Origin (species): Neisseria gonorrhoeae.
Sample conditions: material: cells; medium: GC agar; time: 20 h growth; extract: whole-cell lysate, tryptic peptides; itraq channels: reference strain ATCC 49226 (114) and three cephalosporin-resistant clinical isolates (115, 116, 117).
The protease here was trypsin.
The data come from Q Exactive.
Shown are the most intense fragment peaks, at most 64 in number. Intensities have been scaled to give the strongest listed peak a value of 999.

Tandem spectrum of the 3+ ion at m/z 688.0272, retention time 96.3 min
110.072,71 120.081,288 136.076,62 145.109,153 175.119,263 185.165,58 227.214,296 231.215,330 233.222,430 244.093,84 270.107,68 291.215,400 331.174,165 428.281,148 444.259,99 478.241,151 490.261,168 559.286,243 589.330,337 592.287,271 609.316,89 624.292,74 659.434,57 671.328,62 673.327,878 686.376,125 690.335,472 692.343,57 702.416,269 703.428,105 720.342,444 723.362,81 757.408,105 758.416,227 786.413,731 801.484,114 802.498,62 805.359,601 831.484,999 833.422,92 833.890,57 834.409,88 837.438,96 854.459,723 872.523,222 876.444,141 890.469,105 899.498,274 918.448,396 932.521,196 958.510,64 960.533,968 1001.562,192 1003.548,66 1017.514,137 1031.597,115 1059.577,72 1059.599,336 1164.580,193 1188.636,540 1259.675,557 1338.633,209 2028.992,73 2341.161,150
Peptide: [+144.1021]-EGLDNLIFVINC[+57.0215]NLQR (confidence 0.90)
Modifications: an iTRAQ 4-plex tag on the N-terminus and carbamidomethylation on C12
Monoisotopic mass: 2061.0799 Da
Error: -9.7 ppm
Bond coverage: 8 of 15
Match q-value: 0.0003
Protein: Pyruvate dehydrogenase E1 component (aceE, A0A1D3IEW3)
Location: 247-262
Protein's organism: Neisseria gonorrhoeae
Measured neutral mass: 2061.060 Da
Order not fixed by the main ion series: E1-G2, F8-N11, C12-Q15
Peak annotations:
110.072,71(n/a) 120.081,288(immonium F) 136.076,62(n/a) 145.109,153(intact tag) 175.119,263(y1+) 185.165,58(n/a) 227.214,296(n/a) 231.215,330(n/a) 233.222,430(n/a) 244.093,84(n/a) 270.107,68(n/a) 291.215,400(n/a) 331.174,165(b2+) 428.281,148(n/a) 444.259,99(b3+) 478.241,151(n/a) 490.261,168(n/a) 559.286,243(b4+) 589.330,337(n/a) 592.287,271(n/a) 609.316,89(n/a) 624.292,74(n/a) 659.434,57(n/a) 671.328,62(n/a) 673.327,878(b5+) 686.376,125(n/a) 690.335,472(y5+) 692.343,57(n/a) 702.416,269(n/a) 703.428,105(n/a) 720.342,444(n/a) 723.362,81(n/a) 757.408,105(n/a) 758.416,227(a6+) 786.413,731(b6+) 801.484,114(n/a) 802.498,62(n/a) 805.359,601(n/a) 831.484,999(n/a) 833.422,92(n/a) 833.890,57(n/a) 834.409,88(n/a) 837.438,96(n/a) 854.459,723(n/a) 872.523,222(n/a) 876.444,141(n/a) 890.469,105(n/a) 899.498,274(b7+) 918.448,396(n/a) 932.521,196(n/a) 958.510,64(n/a) 960.533,968(n/a) 1001.562,192(n/a) 1003.548,66(n/a) 1017.514,137(n/a) 1031.597,115(n/a) 1059.577,72(n/a) 1059.599,336(n/a) 1164.580,193(n/a) 1188.636,540(n/a) 1259.675,557(n/a) 1338.633,209(n/a) 2028.992,73(n/a) 2341.161,150(n/a)
Probably mixed in: [+144.1021]-LK[+144.1021]EGDEVEAVIVTVDR/3 at m/z 687.38, with 490.26: y4+, 589.33: y5+, 659.43: b3+, 702.42: y6+, 801.48: y7+, 831.48: b5+, 872.52: y8+, 1001.56: y9+, 1059.60: b7+, 1188.64: b8+, 1259.68: b9+